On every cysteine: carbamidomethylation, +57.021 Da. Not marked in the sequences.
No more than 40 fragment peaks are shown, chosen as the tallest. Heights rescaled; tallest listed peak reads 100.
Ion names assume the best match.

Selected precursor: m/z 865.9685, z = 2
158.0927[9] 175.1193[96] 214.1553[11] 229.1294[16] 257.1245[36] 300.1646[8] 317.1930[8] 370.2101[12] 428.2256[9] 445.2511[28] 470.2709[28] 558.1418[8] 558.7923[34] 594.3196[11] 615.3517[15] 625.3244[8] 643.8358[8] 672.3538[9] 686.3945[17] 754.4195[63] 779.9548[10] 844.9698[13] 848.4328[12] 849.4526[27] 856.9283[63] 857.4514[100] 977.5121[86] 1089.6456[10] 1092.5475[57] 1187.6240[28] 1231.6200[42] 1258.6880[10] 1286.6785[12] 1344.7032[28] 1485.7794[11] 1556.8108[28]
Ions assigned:
175.1193 → y1 +R
317.1930 → y3 +AA
445.2511 → y5 +GA
615.3517 → y7 +AV
686.3945 → y8 +A
849.4526 → y9 +Y
977.5121 → y10 +Q
1092.5475 → y11 +D
257.1245 → b3 +AGQ
370.2101 → b4 +L
754.4195 → b7 +LRD
558.7923 → b10²⁺ +QYA
1187.6240 → b11 +A
594.3196 → b11²⁺
1286.6785 → b12 +V
643.8358 → b12²⁺
672.3538 → b13²⁺ +G
1485.7794 → b15 +AA
1556.8108 → b16 +A
158.0927 → y1-NH3
300.1646 → y3-NH3
428.2256 → y5-NH3
1231.6200 → y12-NH3
1344.7032 → y13-NH3
229.1294 → a3
1258.6880 → a12
857.4514 → prec-NH3²⁺
Proposed sequence: AGQLLRDQYAAVGAAAR, 0.99
Modified residues: none
Calculated mass: 1729.9224 Da
Error: +0.0 ppm
Share of listed intensity explained: 83%
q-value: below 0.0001
Protein match: Serine/threonine protein phosphatase (FRAAL0280, Q0RTY8)
Species: Frankia alni
Neutral mass: 1729.922 Da
Order taken from the database: A1-Q3, L5-R6

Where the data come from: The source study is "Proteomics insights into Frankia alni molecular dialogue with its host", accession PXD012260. Species: Frankia alni ACN14a. Recorded for this sample: strain: ACN14a. Cleaved with trypsin. Acquired on Q Exactive.